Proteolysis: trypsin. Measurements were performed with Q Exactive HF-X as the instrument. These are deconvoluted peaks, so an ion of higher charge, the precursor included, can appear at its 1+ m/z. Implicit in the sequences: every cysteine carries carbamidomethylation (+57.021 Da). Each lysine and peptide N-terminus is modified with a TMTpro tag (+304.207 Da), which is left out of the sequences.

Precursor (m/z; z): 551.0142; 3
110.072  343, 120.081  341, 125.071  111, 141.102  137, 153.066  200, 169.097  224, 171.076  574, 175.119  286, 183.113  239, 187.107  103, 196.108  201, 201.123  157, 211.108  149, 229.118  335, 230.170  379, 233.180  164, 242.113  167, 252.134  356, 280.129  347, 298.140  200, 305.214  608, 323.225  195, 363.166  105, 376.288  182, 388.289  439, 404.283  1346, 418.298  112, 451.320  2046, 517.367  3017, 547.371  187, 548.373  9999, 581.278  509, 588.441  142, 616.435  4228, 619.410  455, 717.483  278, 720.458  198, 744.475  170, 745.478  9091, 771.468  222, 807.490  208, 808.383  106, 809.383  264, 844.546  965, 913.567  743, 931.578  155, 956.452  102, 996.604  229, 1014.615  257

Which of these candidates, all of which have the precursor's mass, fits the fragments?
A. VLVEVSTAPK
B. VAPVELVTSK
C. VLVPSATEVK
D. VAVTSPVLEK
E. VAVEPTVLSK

A

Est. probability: 0.99
Peaks accounted for: 141.102 internal AP-CO, 169.097 internal AP, 187.107 internal VS, 201.123 internal VE-CO, 211.108 internal VE-H2O, 229.118 internal VE, 305.214 whole tag, 376.288 a(1), 404.283 b(1), 451.320 y(1), 517.367 b(2), 548.373 y(2), 588.441 a(3), 616.435 b(3), 619.410 y(3), 717.483 a(4), 720.458 y(4), 745.478 b(4), 807.490 y(5), 844.546 b(5), 913.567 b(6)-H2O, 931.578 b(6), 1014.615 b(7)-H2O